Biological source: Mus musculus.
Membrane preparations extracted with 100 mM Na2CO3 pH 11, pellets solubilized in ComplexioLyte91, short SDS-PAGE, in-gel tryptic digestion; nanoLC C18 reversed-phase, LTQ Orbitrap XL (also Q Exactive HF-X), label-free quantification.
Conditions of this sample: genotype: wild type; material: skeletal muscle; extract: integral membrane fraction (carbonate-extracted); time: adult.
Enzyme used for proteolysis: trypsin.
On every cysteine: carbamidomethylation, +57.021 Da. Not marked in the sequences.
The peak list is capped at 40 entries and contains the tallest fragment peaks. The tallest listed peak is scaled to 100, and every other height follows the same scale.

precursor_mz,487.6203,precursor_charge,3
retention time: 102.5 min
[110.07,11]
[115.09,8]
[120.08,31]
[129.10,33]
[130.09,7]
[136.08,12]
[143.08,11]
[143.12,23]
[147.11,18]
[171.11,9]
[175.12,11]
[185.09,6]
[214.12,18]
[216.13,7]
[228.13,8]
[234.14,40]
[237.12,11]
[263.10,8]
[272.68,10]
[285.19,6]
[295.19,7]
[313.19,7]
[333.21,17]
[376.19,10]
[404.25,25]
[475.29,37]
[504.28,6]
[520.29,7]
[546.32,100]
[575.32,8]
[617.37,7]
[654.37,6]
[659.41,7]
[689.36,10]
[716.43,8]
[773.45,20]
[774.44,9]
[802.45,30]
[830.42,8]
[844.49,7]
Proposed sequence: LKDFLAGGIAAAVSK (very high, 99%)
Mass error: -0.5 ppm
Explained intensity: 80%
Bond coverage: 11 of 14
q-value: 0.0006
Source protein: ADP/ATP translocase 1 (Slc25a4, P48962)
Protein positions: 9-23
Measured neutral mass: 1459.839 Da
Cleavage: one end was not made by the enzyme
Ions assigned:
- 115.09: AA-CO internal
- 120.08: Imm-F
- 129.10: y1-H2O
- 130.09: y1-NH3
- 143.08: AA internal
- 143.12: GI-CO internal
- 147.11: y1
- 171.11: GI internal
- 214.12: AAA internal
- 216.13: y2-H2O
- 228.13: GGI internal
- 234.14: y2
- 263.10: DF internal
- 313.19: GIAA internal
- 333.21: y3
- 376.19: DFL internal
- 404.25: y4
- 475.29: y5
- 504.28: b4
- 546.32: y6
- 617.37: b5
- 659.41: y7
- 716.43: y8
- 773.45: y9
- 802.45: b8
- 844.49: y10